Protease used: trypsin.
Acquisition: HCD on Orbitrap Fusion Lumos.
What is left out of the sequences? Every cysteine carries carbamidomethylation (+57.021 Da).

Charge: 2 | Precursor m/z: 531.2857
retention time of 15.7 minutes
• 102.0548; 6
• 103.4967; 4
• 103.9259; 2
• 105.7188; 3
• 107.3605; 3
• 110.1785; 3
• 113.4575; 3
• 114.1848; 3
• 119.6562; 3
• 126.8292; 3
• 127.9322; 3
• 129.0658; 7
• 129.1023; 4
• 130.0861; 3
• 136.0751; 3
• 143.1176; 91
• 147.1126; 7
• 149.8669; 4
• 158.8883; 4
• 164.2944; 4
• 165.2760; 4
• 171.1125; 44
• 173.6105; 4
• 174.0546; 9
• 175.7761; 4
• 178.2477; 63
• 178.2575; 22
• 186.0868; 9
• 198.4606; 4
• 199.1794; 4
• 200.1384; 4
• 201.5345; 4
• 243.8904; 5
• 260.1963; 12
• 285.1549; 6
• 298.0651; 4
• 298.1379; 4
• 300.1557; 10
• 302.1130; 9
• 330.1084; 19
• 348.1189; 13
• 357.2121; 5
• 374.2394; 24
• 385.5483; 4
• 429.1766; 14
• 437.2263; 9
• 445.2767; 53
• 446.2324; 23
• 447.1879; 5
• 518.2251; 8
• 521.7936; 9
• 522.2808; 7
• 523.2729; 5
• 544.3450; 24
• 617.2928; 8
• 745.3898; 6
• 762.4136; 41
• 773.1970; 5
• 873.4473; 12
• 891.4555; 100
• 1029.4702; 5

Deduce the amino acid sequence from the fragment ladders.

The precursor m/z of 531.2857 at charge 2+ translates to a neutral mass of 1060.557 Da.

Reading the y ions from the C-terminus, with water plus a proton (19.018) as the start:
y1 147.1126: +128.0948 = K
y2 260.1963: +113.0837 = L/I
y3 374.2394: +114.0431 = N
y4 445.2767: +71.0373 = A
y5 544.3450: +99.0683 = V
y? 762.4136: +218.0686 = a gap (could be A + M(+15.99), or M + S, in either order)
y? 891.4555: +129.0419 = E
Taking the last y ion from MH+ leaves 170.11 = a gap (could be A + V, or G + L/I, in either order)

b series (read from the N-terminus; start 1.007, a proton):
b2 171.1125: +170.1052 = a gap (could be A + V, or G + L/I, in either order)
b3 300.1557: +129.0432 = E
b? 518.2251: +218.0694 = a gap (could be A + M(+15.99), or M + S, in either order)
b? 617.2928: +99.0677 = V

Combined: <gap 170.1052>E<gap 218.0694>VANLK. These steps give only the mass of each gap. Mass does not tell L from I, so L stands for either.

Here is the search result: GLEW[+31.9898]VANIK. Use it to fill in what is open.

Gap 170.1052 -> GL (170.106)
Gap 218.0694 -> W[+31.9898] (218.069)
Whole peptide: calculated 1060.555 Da, measured 1060.557.

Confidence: strong, 90%
Peaks accounted for:
E immonium 102.0548
y1-H2O 129.1023
y1-NH3 130.0861
a2 143.1176
y1 147.1126
b2 171.1125
int(AN) 186.0868
y2 260.1963
int(VAN) 285.1549
b3 300.1557
int(EW[+31.9898]-H2O) 330.1084
int(EW[+31.9898]) 348.1189
y3-NH3 357.2121
y3 374.2394
int(EW[+31.9898]V-H2O) 429.1766
y7-H2O(2+) 437.2263
y4 445.2767
y7(2+) 446.2324
int(EW[+31.9898]V) 447.1879
b4 518.2251
p-H2O(2+) 522.2808
y5 544.3450
b5 617.2928
y6-NH3 745.3898
y6 762.4136
y7-H2O 873.4473
y7 891.4555